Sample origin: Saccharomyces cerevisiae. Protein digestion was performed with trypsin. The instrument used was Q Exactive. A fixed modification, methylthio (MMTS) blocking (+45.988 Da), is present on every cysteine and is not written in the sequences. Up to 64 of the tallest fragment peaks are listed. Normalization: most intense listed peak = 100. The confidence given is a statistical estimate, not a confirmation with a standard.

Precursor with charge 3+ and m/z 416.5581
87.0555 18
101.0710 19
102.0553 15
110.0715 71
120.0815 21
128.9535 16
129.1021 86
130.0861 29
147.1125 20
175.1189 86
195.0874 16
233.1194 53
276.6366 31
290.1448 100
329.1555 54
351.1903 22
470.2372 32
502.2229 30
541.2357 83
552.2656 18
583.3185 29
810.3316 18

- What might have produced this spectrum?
  RGHNSIIGHEK
Estimated confidence: 99%

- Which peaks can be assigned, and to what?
  m/z 147.11: y1
m/z 470.24: y4
m/z 583.32: y5
m/z 351.19: b3
m/z 233.12: b4++
m/z 552.27: b5
m/z 276.64: b5++
m/z 129.10: y1-H2O
m/z 130.09: y1-NH3
m/z 87.06: N immonium
m/z 102.06: E immonium
m/z 110.07: H immonium